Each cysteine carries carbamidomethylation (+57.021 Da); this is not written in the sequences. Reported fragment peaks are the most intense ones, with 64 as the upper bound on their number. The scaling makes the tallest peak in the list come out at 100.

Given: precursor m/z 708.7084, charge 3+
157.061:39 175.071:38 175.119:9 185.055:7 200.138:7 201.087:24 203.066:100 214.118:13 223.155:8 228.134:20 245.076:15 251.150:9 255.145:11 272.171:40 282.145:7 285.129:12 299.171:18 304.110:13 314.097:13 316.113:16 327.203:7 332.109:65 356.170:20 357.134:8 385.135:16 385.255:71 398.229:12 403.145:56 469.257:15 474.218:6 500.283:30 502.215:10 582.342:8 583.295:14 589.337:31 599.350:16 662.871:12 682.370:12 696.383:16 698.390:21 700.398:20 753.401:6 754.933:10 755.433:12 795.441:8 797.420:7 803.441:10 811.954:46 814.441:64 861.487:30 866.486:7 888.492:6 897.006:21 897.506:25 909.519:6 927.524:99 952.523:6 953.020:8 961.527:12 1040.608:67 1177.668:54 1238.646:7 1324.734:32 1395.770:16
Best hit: SDEAVNLAFHILNTVDIPR
Chance of being right: 0.99
Precursor error: +1.1 ppm; Share of listed intensity explained: 89%; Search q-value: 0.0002; Measured neutral mass: 2123.103 Da
Labelled peaks:
  175.071 a2
  175.119 y1
  185.055 b2-H2O
  200.138 internal NL-CO
  201.087 internal EA
  203.066 b2
  214.118 internal VN
  223.155 internal HI-CO
  228.134 internal NL
  245.076 internal DE
  251.150 internal HI
  255.145 y2-NH3
  272.171 y2
  299.171 internal NLA
  304.110 a3
  314.097 b3-H2O
  316.113 internal DEA
  327.203 internal VNL
  332.109 b3
  356.170 internal AFH
  385.135 b4-H2O
  385.255 y3
  403.145 b4
  469.257 internal LAFH
  474.218 a5
  500.283 y4
  502.215 b5
  589.337 y10^2
  599.350 y5
  662.871 y11^2
  698.390 y12^2
  700.398 y6
  754.933 y13^2
  755.433 y13^2 isotope
  797.420 y7-NH3
  803.441 y14-NH3^2
  811.954 y14^2
  814.441 y7
  861.487 y15^2
  888.492 y16-NH3^2
  897.006 y16^2
  897.506 y16^2 isotope
  909.519 y8-H2O
  927.524 y8
  952.523 y17-H2O^2
  953.020 y17-NH3^2
  961.527 y17^2
  1040.608 y9
  1177.668 y10
  1324.734 y11
  1395.770 y12

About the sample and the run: The sample analysed here came from Pocillopora acuta. Experimental condition: material: whole larvae (pool of 10); time: stage 4 settler. Digestion: trypsin. Fragment spectra were generated by HCD and measured on Q Exactive HF.